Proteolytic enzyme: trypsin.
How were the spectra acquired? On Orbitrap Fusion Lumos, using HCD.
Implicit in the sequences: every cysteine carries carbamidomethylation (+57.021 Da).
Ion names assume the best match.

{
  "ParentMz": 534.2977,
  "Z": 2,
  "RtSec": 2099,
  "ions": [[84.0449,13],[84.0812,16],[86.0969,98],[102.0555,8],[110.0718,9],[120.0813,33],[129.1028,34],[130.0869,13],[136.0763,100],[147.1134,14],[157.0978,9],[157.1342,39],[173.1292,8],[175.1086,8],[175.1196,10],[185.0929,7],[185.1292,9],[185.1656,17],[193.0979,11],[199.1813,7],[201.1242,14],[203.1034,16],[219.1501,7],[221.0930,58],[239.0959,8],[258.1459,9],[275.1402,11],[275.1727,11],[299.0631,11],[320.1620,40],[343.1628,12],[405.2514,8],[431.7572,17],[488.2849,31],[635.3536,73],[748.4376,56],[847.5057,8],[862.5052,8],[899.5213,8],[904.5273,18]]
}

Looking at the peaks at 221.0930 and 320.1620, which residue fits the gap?
Measured gap 99.0690 versus residue mass 99.0684: a match to valine (V).

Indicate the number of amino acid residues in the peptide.
Length: 10 residues.

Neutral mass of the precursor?
1066.581 Da, found by subtracting 1.00728 from the m/z and multiplying the difference by 2.

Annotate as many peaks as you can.
y1+ = 147.1134 | y2+ = 275.1727 | y5+ = 488.2849 | y6+ = 635.3536 | y7+ = 748.4376 | y8+ = 847.5057 | y9+ = 904.5273 | b2+ = 221.0930 | b3+ = 320.1620 | y1-H2O+ = 129.1028 | y1-NH3+ = 130.0869 | y2-NH3+ = 258.1459 | a2+ = 193.0979 | int. GV = 157.0978 | imm(Q-NH3) = 84.0449 | imm(K-NH3) = 84.0812 | imm(L/I) = 86.0969 | imm(F) = 120.0813 | imm(Y) = 136.0763

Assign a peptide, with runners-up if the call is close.
YGVIFGGVQK
Estimated probability: 99%
Not ruled out: none close

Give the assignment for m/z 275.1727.
Ion: y2+. m/z: 275.1727. Corresponds to the last 2 residues (QK), charge 1+.

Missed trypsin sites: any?
Count: 0.

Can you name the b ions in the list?
b2 and b3.